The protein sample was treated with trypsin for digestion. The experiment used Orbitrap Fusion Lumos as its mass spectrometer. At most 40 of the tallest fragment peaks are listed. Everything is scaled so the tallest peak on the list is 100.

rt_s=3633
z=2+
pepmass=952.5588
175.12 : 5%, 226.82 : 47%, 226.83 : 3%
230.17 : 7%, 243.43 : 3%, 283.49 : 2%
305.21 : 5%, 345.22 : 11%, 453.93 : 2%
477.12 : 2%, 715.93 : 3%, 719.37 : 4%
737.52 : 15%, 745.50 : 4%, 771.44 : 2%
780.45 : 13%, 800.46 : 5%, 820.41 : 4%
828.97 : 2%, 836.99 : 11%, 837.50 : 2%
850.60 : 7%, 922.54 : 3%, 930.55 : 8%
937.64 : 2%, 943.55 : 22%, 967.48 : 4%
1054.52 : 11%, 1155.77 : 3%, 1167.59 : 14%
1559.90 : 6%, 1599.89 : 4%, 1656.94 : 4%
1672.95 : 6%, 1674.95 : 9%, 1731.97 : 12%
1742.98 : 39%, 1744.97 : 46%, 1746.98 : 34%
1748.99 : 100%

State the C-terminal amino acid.
R (arginine).

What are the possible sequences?
(tmtpro)-K(tmtpro)LSFTGSTEIGR
Conf.: 0.99

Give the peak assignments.
mz,ion
943.55,p-H2O^2+
737.52,b1
1167.59,y11
780.45,b9^2+
1054.52,y10
836.99,b10^2+
345.22,y3
850.60,b2
1559.90,b9
175.12,y1
305.21,cleaved tag
719.37,y7
820.41,y8
967.48,y9
715.93,b8^2+
771.44,b9-H2O^2+

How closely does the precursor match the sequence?
The m/z should be 952.5585 in theory, so the error is +0.3 ppm.